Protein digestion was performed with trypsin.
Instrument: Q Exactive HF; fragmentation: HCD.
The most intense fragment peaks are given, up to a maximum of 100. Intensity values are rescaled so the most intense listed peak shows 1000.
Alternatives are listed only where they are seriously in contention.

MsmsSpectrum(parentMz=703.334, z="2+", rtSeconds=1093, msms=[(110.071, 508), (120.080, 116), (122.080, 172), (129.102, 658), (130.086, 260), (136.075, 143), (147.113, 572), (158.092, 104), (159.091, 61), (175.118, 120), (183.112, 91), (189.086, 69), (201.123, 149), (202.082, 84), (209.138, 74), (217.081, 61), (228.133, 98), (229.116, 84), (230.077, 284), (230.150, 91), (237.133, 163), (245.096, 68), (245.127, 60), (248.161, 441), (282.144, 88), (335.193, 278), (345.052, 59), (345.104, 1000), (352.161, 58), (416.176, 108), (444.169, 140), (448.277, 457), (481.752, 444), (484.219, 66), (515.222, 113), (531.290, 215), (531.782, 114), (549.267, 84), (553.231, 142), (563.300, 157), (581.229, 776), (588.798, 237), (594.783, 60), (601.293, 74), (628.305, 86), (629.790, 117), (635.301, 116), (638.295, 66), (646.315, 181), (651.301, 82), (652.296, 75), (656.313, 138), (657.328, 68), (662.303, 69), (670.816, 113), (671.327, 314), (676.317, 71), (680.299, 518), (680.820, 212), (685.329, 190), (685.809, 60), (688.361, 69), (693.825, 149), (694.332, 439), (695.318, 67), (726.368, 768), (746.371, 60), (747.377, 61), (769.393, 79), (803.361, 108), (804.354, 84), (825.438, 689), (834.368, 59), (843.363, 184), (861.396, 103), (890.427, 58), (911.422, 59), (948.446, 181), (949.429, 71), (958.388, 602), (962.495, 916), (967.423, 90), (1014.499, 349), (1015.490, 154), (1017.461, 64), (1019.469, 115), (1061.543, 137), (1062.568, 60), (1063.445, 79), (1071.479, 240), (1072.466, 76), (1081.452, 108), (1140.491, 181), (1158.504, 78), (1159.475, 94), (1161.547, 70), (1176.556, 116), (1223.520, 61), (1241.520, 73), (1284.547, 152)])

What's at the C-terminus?
That is lysine (K).

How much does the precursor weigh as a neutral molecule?
Applying (m/z − 1.00728) × 2 yields 1404.653 Da.

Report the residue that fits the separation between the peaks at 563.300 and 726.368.
Spacing 163.068 -> tyrosine (Y), residue mass 163.063.

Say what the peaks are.
110.071 immonium H | 129.102 y(1)-H2O | 130.086 y(1)-NH3 | 136.075 immonium Y | 147.113 y(1) | 183.112 int(LS-H2O) | 189.086 int(ST) | 201.123 int(LS) | 202.082 a(2) | 209.138 int(VH-CO) | 230.077 b(2) | 230.150 y(2)-H2O | 237.133 int(VH) | 248.161 y(2) | 335.193 y(3) | 345.104 b(3) | 352.161 int(DVH) | 416.176 a(4) | 444.169 b(4) | 448.277 y(4) | 481.752 y(8)++ | 515.222 int(HVYD) | 531.290 y(9)++ | 563.300 y(5) | 581.229 b(5) | 588.798 y(10)++ | 646.315 y(11)++ | 680.299 b(6) | 694.332 prec-H2O++ | 726.368 y(6) | 825.438 y(7) | 843.363 b(7) | 958.388 b(8) | 962.495 y(8) | 1071.479 b(9) | 1140.491 b(10)-H2O | 1158.504 b(10)

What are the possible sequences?
[Carbamidomethyl]-GDDVHVYDLSTK
Confidence: 90%